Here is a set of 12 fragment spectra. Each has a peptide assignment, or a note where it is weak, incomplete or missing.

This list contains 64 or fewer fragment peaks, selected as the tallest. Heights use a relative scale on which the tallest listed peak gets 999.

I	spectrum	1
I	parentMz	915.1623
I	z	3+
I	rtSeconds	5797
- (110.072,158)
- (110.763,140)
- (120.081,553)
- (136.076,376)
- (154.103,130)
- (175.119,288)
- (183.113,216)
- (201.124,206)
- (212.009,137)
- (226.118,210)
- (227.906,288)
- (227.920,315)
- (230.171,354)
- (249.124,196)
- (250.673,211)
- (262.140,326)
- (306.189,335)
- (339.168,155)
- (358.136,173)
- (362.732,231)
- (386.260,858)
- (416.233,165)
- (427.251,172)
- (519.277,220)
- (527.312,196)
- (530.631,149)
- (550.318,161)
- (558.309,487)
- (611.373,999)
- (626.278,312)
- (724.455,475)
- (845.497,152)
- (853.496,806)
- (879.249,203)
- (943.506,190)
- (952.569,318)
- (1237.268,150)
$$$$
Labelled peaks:
immonium F: 120.08
cleaved tag: 230.17
b2: 386.26
b4: 611.37
b5: 724.46
b6: 853.50
b7: 952.57
Possible identities:
  (+229.16)-GVPQIEVTFEIDVNGILRVTAED (tentative, 60%)
  something unlisted (tentative, 40%)

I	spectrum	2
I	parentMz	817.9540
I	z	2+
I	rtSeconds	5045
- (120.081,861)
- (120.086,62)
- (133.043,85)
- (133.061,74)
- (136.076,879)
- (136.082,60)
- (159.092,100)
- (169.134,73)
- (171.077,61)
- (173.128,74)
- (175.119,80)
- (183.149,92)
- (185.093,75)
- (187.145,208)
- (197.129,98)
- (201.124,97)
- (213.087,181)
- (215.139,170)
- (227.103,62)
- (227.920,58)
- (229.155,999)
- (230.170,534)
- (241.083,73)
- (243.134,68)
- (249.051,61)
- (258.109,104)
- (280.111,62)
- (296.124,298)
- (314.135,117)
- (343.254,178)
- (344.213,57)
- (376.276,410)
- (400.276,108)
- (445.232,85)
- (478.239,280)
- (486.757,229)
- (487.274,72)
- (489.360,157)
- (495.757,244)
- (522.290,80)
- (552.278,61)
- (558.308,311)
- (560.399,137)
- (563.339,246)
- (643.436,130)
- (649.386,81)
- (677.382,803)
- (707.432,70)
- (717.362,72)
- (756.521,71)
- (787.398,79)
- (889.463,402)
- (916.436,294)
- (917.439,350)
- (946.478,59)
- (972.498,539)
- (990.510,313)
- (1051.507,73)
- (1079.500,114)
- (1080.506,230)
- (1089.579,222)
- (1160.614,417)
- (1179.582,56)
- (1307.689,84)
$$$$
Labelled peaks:
immonium F: 120.08
immonium Y: 136.08
internal VP-CO: 169.13
internal TV-CO: 173.13
internal PD-CO: 185.09
internal VP: 197.13
internal TV: 201.12
internal PD: 213.09
y2: 229.16
cleaved tag: 230.17
internal PDT-H2O: 296.12
internal PDT: 314.14
b1: 343.25
b2: 400.28
b3: 563.34
a4: 649.39
b4: 677.38
b6: 889.46
b7-H2O: 972.50
b7: 990.51
b8: 1089.58
b9: 1160.61
b10: 1307.69
Possible identities:
  (+229.16)-IGYNPDTVAFVPI (firm, 99%)

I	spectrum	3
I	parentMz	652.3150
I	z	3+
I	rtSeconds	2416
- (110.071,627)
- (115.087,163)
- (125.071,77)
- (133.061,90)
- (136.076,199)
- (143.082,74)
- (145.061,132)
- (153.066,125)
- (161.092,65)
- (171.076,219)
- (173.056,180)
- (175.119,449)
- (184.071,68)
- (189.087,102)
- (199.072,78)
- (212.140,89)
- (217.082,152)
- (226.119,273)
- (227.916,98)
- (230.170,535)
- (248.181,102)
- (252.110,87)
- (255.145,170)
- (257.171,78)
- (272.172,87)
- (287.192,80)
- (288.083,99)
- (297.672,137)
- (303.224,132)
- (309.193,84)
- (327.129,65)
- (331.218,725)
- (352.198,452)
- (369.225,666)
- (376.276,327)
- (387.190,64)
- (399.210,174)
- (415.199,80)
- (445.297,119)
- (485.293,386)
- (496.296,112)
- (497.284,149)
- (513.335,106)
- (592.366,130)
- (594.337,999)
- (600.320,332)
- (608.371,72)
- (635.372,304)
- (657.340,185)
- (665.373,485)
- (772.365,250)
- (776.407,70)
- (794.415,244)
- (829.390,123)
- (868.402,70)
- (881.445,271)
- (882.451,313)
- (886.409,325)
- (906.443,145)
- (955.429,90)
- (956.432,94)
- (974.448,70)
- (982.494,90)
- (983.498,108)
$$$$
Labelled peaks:
internal GS: 145.06
internal ST-CO: 161.09
internal ST-H2O: 171.08
internal GN(+0.98): 173.06
y1: 175.12
internal ST: 189.09
internal SE-H2O: 199.07
internal SE: 217.08
internal PQ: 226.12
cleaved tag: 230.17
y2-NH3: 255.15
y2: 272.17
internal N(+0.98)GD: 288.08
y5^2: 297.67
a1: 303.22
internal PGN(+0.98)G: 327.13
b1: 331.22
y3-NH3: 352.20
y3: 369.23
b3: 485.29
y4: 497.28
y5: 594.34
b4: 600.32
b5: 657.34
y6: 665.37
b6: 772.37
y7-H2O: 776.41
y7: 794.42
b7: 829.39
b8-H2O: 868.40
y8: 881.45
b8: 886.41
b9-H2O: 955.43
b9-H2O M+1: 956.43
y9: 982.49
y9 M+1: 983.50
Possible identities:
  (+229.16)-TPGN(+0.98)GDGGSTSEAPQPPR (firm, 98%)

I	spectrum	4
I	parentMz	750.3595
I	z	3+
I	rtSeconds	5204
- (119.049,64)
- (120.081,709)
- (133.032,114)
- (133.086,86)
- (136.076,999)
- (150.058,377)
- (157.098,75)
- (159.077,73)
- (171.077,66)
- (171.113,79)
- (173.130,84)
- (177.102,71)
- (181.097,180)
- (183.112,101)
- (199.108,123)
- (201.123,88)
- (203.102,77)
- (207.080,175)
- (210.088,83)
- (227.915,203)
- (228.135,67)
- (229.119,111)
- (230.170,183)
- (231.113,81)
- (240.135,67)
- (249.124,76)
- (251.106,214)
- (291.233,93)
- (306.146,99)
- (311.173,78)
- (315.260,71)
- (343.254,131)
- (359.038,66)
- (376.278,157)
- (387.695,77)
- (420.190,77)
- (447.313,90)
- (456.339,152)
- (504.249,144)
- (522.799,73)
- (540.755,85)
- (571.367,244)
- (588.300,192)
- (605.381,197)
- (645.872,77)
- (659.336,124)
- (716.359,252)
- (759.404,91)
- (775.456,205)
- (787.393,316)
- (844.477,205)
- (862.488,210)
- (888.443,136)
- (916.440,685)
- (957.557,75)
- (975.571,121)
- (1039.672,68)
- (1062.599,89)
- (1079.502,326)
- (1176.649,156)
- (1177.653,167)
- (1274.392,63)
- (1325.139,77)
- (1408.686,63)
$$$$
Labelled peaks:
immonium F: 120.08
immonium Y: 136.08
y1: 150.06
internal GV: 157.10
internal TG: 159.08
internal VE-CO: 201.12
internal TT: 203.10
internal VE: 229.12
cleaved tag: 230.17
internal FT-H2O: 231.11
internal FT: 249.12
y2: 251.11
b3: 588.30
b4: 659.34
b5: 716.36
a6: 759.40
b6: 787.39
a7: 888.44
b7: 916.44
b8: 1079.50
Possible identities:
  (+229.16)-WGDAGAEYVVESTGVFTTM (good, 90%)

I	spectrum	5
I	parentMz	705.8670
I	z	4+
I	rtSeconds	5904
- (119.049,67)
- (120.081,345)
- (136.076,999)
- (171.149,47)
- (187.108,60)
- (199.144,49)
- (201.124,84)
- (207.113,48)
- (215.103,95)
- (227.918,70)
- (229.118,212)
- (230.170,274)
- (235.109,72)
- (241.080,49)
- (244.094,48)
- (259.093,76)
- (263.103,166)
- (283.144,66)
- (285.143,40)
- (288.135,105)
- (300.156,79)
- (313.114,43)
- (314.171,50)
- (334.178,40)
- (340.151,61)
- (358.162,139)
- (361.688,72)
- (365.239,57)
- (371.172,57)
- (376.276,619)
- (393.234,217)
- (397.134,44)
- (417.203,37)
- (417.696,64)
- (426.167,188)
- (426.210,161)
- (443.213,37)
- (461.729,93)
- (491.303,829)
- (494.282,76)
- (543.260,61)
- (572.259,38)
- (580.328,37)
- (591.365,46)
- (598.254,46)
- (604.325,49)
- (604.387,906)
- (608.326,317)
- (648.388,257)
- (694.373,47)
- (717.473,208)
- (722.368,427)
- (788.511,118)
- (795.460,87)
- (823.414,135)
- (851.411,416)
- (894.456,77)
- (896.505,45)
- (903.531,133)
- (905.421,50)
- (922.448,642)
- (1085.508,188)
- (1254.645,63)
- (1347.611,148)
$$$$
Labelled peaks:
immonium F: 120.08
immonium Y: 136.08
internal VV-CO: 171.15
internal DV-CO: 187.11
internal VV: 199.14
internal VE-CO: 201.12
internal AY-CO: 207.11
internal DV: 215.10
internal VE: 229.12
cleaved tag: 230.17
internal AY: 235.11
internal EE-H2O: 241.08
internal NE: 244.09
internal EE: 259.09
internal FD: 263.10
internal IDA: 300.16
internal DVV: 314.17
internal VEE-H2O: 340.15
internal VEE: 358.16
a1: 365.24
y1: 376.28
b1: 393.23
internal YFD: 426.17
internal DVVE: 443.21
y2: 491.30
b2: 494.28
a3: 580.33
y3: 604.39
b3: 608.33
a4: 694.37
y4: 717.47
b4: 722.37
y5: 788.51
a5: 823.41
b5: 851.41
a6: 894.46
y6: 903.53
b6-NH3: 905.42
b6: 922.45
b7: 1085.51
b9: 1347.61
Possible identities:
  (+229.16)-YTNNEAYFDVVEEIDAIIDK(+229.16) at M+1 (firm, 99%)

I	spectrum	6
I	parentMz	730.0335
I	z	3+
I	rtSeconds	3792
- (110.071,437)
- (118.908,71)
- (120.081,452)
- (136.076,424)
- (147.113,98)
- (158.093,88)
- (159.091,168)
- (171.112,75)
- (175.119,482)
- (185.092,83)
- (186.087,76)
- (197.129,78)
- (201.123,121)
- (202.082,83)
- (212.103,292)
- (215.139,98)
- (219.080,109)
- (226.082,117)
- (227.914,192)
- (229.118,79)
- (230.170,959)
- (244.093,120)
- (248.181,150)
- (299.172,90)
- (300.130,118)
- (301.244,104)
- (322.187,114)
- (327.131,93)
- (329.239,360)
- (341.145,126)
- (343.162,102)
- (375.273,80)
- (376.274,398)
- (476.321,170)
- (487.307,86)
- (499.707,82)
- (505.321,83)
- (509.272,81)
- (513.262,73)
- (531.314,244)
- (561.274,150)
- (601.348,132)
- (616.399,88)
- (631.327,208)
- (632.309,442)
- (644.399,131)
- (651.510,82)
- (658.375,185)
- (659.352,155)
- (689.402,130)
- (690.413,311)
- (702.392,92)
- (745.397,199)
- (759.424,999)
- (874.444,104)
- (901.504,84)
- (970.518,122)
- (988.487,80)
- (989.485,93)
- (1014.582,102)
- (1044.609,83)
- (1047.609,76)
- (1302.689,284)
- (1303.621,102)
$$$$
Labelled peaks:
y1-NH3: 158.09
immonium W: 159.09
y1: 175.12
cleaved tag: 230.17
internal IAN: 299.17
internal NAN: 300.13
a1: 301.24
internal DPN: 327.13
b1: 329.24
internal PNE: 341.15
b2: 531.31
y5: 561.27
a3: 616.40
y6: 632.31
b3: 644.40
y7: 745.40
b4: 759.42
y8: 874.44
b6: 970.52
y9: 988.49
y9 M+1: 989.49
Possible identities:
  (+229.16)-VW(+15.99)LDPNETNEIANANSR (good, 90%)

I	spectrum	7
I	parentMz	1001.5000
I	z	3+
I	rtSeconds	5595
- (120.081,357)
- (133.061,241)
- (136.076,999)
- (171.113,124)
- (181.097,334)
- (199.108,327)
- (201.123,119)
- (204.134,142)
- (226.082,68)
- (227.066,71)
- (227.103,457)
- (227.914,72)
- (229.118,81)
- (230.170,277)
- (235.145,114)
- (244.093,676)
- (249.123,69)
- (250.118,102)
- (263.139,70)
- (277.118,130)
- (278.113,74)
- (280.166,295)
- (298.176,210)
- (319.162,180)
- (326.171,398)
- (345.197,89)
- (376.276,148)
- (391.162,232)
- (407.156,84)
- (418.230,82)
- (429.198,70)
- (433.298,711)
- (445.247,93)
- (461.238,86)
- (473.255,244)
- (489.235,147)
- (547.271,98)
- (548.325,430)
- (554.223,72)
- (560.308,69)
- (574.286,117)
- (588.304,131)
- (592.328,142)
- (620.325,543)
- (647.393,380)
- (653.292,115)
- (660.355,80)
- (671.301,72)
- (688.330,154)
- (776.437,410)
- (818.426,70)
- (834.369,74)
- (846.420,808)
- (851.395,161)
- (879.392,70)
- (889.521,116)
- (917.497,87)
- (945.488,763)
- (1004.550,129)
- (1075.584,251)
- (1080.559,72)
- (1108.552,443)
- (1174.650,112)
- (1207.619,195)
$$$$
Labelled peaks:
immonium F: 120.08
immonium Y: 136.08
b2-H2O: 226.08
b2-NH3: 227.07
cleaved tag: 230.17
b2: 244.09
internal VPT-H2O: 280.17
internal VPT: 298.18
internal PEV: 326.17
y1: 376.28
b3: 391.16
internal ENY: 407.16
internal ADIE: 429.20
y2: 433.30
internal PTVF: 445.25
internal YVPT: 461.24
internal PEVY: 489.24
y3: 548.33
internal FENY: 554.22
internal PTVFE: 574.29
internal PEVYV: 588.30
y4: 647.39
y10-H2O^2: 660.36
internal PTVFEN: 688.33
y5: 776.44
a7: 851.40
b7: 879.39
y6: 889.52
y7: 1004.55
y8: 1075.58
y9: 1174.65
Possible identities:
  DQFPEVYVPTVFENYVADIEVDGK(+229.16) (firm, 99%)

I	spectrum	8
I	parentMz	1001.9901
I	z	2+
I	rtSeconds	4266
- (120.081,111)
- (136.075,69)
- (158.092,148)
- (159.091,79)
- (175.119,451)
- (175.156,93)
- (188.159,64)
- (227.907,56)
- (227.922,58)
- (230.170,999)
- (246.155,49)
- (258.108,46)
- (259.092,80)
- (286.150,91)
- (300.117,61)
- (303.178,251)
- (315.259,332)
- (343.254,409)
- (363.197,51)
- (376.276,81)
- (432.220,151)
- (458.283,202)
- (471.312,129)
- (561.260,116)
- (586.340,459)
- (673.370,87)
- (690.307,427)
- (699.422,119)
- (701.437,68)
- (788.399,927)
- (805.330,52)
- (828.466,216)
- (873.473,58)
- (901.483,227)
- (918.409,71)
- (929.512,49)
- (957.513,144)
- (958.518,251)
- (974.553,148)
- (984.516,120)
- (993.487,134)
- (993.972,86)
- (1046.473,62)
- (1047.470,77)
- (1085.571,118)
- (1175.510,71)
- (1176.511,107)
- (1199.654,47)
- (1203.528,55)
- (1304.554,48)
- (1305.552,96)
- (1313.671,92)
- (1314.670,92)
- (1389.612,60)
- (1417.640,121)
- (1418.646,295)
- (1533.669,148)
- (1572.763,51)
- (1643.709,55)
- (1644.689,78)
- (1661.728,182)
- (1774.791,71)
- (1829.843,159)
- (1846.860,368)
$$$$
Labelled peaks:
y1-NH3: 158.09
y1: 175.12
cleaved tag: 230.17
y2: 246.16
internal EQ: 258.11
internal EE: 259.09
y3-NH3: 286.15
y3: 303.18
a1: 315.26
b1: 343.25
y4: 432.22
b2: 471.31
y5: 561.26
b3: 586.34
y6: 690.31
b4: 699.42
y7: 805.33
b5: 828.47
y8: 918.41
a6: 929.51
b6: 957.51
precursor-NH3^2: 993.49
y9: 1046.47
y9 M+1: 1047.47
b7: 1085.57
y10: 1175.51
y11: 1304.55
b9: 1313.67
b9 M+1: 1314.67
y12: 1417.64
y14-NH3: 1643.71
Possible identities:
  (+229.16)-IQDLEEQLDEEEGAR (firm, 99%)

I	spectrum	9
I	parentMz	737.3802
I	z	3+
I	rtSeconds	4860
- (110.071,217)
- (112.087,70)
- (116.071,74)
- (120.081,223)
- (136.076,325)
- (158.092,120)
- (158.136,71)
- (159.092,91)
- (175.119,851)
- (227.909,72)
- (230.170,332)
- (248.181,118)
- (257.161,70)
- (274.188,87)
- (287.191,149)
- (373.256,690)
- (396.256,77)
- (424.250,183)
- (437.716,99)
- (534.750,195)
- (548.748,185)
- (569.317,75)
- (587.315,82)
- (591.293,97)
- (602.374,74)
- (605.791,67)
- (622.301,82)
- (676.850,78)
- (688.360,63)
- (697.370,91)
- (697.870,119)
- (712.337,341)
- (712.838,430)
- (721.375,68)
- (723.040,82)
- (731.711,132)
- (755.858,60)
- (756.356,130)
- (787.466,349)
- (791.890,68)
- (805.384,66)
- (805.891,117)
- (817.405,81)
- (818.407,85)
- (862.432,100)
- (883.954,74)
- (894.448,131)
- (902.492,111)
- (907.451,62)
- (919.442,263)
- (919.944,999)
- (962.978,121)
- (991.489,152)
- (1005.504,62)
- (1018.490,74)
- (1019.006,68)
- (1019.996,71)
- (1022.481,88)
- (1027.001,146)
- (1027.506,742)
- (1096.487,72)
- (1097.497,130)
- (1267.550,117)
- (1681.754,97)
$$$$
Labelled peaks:
immonium H: 110.07
immonium R-NH3: 112.09
immonium Y: 136.08
y1-NH3: 158.09
y1: 175.12
cleaved tag: 230.17
y2-NH3: 257.16
y2: 274.19
b1: 287.19
y3: 373.26
a2: 396.26
b2: 424.25
b6^2: 437.72
b8^2: 548.75
b3: 587.32
b4: 688.36
y13^2: 697.37
y13^2 M+1: 697.87
b11^2: 712.34
b11^2 M+1: 712.84
precursor-NH3^3: 731.71
b12^2: 755.86
y7: 787.47
b13^2: 805.38
b13^2 M+1: 805.89
b5: 817.41
b5 M+1: 818.41
y8: 902.49
b15^2: 919.44
b8: 1096.49
Possible identities:
  (+229.16)-GHYTEGAELVDSVLDVVR + a sodium ion in place of a proton (+21.982 Da) (site open) (good, 90%)

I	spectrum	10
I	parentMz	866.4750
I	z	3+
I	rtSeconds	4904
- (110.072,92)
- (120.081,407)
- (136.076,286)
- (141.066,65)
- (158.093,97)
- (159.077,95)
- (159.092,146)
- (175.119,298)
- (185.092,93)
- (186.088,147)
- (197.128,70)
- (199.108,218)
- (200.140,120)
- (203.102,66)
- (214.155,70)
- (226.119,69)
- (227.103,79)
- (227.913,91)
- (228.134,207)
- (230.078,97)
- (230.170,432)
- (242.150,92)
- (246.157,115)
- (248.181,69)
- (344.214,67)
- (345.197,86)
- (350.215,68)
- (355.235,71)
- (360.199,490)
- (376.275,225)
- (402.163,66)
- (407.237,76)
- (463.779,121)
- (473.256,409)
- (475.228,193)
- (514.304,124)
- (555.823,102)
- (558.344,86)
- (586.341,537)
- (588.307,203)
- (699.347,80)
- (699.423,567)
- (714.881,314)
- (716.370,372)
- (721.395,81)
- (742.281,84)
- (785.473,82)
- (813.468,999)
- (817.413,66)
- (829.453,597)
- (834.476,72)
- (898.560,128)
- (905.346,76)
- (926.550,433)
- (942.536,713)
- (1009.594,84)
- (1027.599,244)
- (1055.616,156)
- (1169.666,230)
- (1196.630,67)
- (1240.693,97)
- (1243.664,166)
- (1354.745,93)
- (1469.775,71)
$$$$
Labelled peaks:
y1-NH3: 158.09
y1: 175.12
internal TT-H2O: 185.09
internal NA: 186.09
internal LN-CO: 200.14
internal TT: 203.10
internal QI-CO: 214.16
internal LN: 228.13
internal DN: 230.08
cleaved tag: 230.17
internal QI: 242.15
y2: 246.16
b1: 345.20
internal QIL: 355.24
y3: 360.20
internal TDNA: 402.16
b2: 473.26
y4: 475.23
a3: 558.34
b3: 586.34
y5: 588.31
y6-NH3: 699.35
b4: 699.42
y6: 716.37
a5: 785.47
b5: 813.47
y7: 829.45
a6: 898.56
b6: 926.55
y8: 942.54
b7-H2O: 1009.59
b7: 1027.60
y9: 1055.62
y10: 1169.67
y11: 1240.69
b9: 1243.66
y12: 1354.75
y13: 1469.78
Possible identities:
  (+229.16)-N(+0.98)QILNLTTDNANILLQIDNAR (tentative, 50%)
  (+229.16)-NQ(+0.98)ILNLTTDNANILLQIDNAR (tentative, 45%)
Localization is not certain.

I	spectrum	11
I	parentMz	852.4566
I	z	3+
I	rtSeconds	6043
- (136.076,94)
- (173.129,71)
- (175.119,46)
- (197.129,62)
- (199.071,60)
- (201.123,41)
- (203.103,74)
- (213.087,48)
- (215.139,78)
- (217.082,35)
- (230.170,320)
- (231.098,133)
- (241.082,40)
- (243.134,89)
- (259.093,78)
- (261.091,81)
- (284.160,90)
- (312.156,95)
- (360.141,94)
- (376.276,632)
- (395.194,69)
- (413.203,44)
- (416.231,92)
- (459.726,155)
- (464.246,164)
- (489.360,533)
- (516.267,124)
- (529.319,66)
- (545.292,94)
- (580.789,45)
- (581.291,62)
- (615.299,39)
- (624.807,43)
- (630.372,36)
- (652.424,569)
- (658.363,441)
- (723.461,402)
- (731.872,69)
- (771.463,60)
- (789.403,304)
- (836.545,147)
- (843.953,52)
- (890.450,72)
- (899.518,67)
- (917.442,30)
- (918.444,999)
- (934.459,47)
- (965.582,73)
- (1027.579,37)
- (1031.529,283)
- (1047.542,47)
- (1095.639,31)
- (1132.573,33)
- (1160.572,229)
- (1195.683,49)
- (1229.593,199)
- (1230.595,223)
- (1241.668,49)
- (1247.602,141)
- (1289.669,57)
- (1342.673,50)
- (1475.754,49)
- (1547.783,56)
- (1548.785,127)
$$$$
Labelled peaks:
immonium Y: 136.08
internal SL-CO: 173.13
internal LT-H2O: 197.13
internal ES-H2O: 199.07
internal SL: 201.12
internal TE-CO: 203.10
internal TE-H2O: 213.09
internal LT: 215.14
internal ES: 217.08
cleaved tag: 230.17
internal TE: 231.10
internal EE-H2O: 241.08
internal LE: 243.13
internal EE: 259.09
internal EM: 261.09
internal TEE: 360.14
y1: 376.28
b2: 416.23
y2: 489.36
b3: 529.32
y3: 652.42
b4: 658.36
y4: 723.46
b5: 789.40
y5: 836.55
a6: 890.45
b6: 918.44
y6: 965.58
b7: 1031.53
a8: 1132.57
b8: 1160.57
y8: 1195.68
b9-H2O: 1229.59
b9-H2O M+1: 1230.60
b9: 1247.60
b10-H2O: 1342.67
Possible identities:
  (+229.16)-ADLEMQ(+0.98)IESLTEELAYLK(+229.16) (firm, 99%)

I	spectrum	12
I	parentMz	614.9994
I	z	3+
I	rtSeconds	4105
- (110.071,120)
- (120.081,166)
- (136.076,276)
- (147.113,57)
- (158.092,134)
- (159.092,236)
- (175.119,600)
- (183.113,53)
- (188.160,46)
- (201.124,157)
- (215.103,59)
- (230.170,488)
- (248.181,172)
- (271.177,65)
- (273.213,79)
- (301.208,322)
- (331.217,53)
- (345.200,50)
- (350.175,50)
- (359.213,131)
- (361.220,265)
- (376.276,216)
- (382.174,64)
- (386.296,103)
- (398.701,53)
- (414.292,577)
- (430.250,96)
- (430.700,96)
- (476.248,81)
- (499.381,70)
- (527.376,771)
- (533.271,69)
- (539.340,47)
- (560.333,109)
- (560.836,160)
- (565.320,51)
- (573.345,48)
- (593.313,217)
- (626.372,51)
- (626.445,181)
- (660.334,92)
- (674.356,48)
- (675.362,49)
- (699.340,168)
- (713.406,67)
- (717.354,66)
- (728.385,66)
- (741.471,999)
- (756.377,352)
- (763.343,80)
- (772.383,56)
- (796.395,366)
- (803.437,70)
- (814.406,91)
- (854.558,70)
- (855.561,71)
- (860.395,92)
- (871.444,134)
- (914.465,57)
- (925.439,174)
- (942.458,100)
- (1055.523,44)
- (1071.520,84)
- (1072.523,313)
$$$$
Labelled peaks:
y1-NH3: 158.09
y1: 175.12
internal VD: 215.10
cleaved tag: 230.17
a1: 273.21
b1: 301.21
y7-CH4SO^2: 350.18
y3: 361.22
y7^2: 382.17
a2: 386.30
y8-CH4SO^2: 398.70
b2: 414.29
y8^2: 430.70
y4: 476.25
a3: 499.38
b3: 527.38
b4: 626.45
y7-CH4SO: 699.34
b5: 741.47
y7: 763.34
y8-CH4SO: 796.40
b6: 854.56
b6 M+1: 855.56
y8: 860.40
y9-CH4SO: 925.44
Possible identities:
  (+229.16)-AILVDLEPGT(-18.01)M(+15.99)DSVR (fair, 80%)
  something unlisted (speculative, 20%)

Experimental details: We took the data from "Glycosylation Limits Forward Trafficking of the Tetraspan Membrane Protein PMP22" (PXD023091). Sample organism: Homo sapiens. The study asks how N-glycosylation and ER quality control factors limit plasma membrane trafficking of PMP22 and its Charcot-Marie-Tooth disease variants. Myc-tagged wild type, glycosylation-deficient N41Q and unstable L16P PMP22 were expressed in HEK293 cells and co-immunoprecipitated with anti-myc beads; interacting proteins were quantified by TMT 6-plex against mock (untagged) controls. Sample details: strain: HEK293; material: cell lysate; treatment: anti-myc co-immunoprecipitation (PMP22 bait); extract: anti-myc immunoprecipitate; method: TMT 6-plex, MudPIT LC-MS/MS. enzyme=trypsin. The peptide ions were fragmented by HCD.